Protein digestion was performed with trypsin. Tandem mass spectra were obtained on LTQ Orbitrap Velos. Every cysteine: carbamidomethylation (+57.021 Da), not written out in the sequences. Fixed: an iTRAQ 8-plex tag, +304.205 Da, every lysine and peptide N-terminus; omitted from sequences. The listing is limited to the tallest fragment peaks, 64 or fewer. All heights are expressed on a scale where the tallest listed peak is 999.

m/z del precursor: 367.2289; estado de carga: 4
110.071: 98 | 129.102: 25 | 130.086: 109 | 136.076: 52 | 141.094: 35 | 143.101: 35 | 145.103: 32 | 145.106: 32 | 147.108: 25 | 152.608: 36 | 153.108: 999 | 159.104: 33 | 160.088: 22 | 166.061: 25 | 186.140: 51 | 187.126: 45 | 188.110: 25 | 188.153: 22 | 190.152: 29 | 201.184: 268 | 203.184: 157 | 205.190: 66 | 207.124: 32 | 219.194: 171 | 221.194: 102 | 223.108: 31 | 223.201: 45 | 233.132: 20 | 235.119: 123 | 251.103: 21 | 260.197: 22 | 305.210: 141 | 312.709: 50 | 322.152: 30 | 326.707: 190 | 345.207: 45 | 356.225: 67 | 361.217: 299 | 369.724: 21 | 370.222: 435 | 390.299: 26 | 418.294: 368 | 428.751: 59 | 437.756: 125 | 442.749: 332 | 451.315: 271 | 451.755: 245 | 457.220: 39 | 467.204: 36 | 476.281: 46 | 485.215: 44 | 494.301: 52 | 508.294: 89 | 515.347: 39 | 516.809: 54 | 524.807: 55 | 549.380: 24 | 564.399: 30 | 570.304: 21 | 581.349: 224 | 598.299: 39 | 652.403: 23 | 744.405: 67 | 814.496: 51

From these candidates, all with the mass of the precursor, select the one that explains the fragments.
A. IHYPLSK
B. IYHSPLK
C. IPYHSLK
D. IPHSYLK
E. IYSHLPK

D, IPHSYLK. Number of matched b and y ions: 4 for A, 7 for B, 8 for C, 12 for D and 5 for E.

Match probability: 99%
Identified fragments:
110.071 → H immonium
136.076 → Y immonium
207.124 → internal-PH-CO
223.108 → internal-SY-CO
235.119 → internal-PH
251.103 → internal-SY
305.210 → whole tag
322.152 → internal-PHS
326.707 → b3^2
361.217 → b4-H2O^2
370.222 → b4^2
390.299 → a1
418.294 → b1
442.749 → b5-H2O^2
451.315 → y1
451.755 → b5^2
476.281 → y5^2
485.215 → internal-PHSY
508.294 → b6^2
515.347 → b2
524.807 → y6^2
564.399 → y2
598.299 → internal-PHSYL
652.403 → b3
814.496 → y4